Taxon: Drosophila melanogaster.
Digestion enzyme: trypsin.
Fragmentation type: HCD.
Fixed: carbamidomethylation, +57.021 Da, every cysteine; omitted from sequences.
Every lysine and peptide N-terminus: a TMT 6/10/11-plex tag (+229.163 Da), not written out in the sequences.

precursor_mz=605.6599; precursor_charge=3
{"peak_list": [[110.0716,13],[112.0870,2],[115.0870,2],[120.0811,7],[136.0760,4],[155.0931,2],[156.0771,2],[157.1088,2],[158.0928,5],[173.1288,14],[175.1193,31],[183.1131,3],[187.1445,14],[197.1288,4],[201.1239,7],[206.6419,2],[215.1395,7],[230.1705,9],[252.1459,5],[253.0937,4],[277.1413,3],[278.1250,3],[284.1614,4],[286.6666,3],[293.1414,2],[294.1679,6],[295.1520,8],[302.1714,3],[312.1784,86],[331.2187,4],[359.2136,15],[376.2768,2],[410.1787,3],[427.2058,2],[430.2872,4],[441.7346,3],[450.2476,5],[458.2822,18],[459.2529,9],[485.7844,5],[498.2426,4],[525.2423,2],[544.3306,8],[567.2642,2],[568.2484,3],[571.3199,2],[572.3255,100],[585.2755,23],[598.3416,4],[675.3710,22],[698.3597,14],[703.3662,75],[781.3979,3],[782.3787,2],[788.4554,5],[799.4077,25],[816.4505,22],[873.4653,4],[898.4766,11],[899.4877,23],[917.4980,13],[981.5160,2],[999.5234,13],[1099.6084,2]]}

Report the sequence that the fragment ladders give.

The precursor at m/z 605.6599, charge 3+, has a neutral mass of 1813.958 Da.

Starting from water plus a proton (19.018), the y series reads from the C-terminus:
y1 175.1193: +156.1015 = R
y2 312.1784: +137.0591 = H
y3 427.2058: +115.0274 = D
y4 498.2426: +71.0368 = A
y5 585.2755: +87.0329 = S
y6 698.3597: +113.0842 = L/I
y7 799.4077: +101.0480 = T
y8 898.4766: +99.0689 = V
y9 999.5234: +101.0468 = T
What is left from the last y ion to MH+: 815.44 = a stretch of undetermined residues

b ladder, starting at 1.007 for a proton, read from the N-terminus:
b1 359.2136: +358.2063 = E with the terminal +229.16
b2 458.2822: +99.0686 = V
b3 572.3255: +114.0433 = N
b4 703.3662: +131.0407 = M
b5 816.4505: +113.0843 = L/I
b6 917.4980: +101.0475 = T

EVNMLTVTLSADHR is the matched peptide, and its calculated mass is 1813.956 Da. Telling L from I takes more than these masses.

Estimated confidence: very strong, 99%
Peak annotations: y1 175.1193 | y2 312.1784 | y3 427.2058 | y4 498.2426 | y5 585.2755 | y5^2 293.1414 | y6 698.3597 | y7 799.4077 | y8 898.4766 | y9 999.5234 | b1 359.2136 | b2 458.2822 | b3 572.3255 | b4 703.3662 | b5 816.4505 | b6 917.4980 | y1-18 157.1088 | y1-17 158.0928 | y2-18 294.1679 | y2-17 295.1520 | y3-17 410.1787 | y5-18 567.2642 | y5-17 568.2484 | y7-18 781.3979 | y7-17 782.3787 | y9-18 981.5160 | b6-18 899.4877 | b8-18 1099.6084 | a1 331.2187 | a2 430.2872 | a3 544.3306 | a4 675.3710 | a5 788.4554 | int(TV-28) 173.1288 | int(TV-18) 183.1131 | int(LT-28) 187.1445 | int(LT-18) 197.1288 | int(TV) 201.1239 | int(LT) 215.1395 | int(DH) 253.0937 | int(TVT-18) 284.1614 | int(TVT) 302.1714 | imm. H 110.0716 | imm. R-17 112.0870 | cleaved tag 230.1705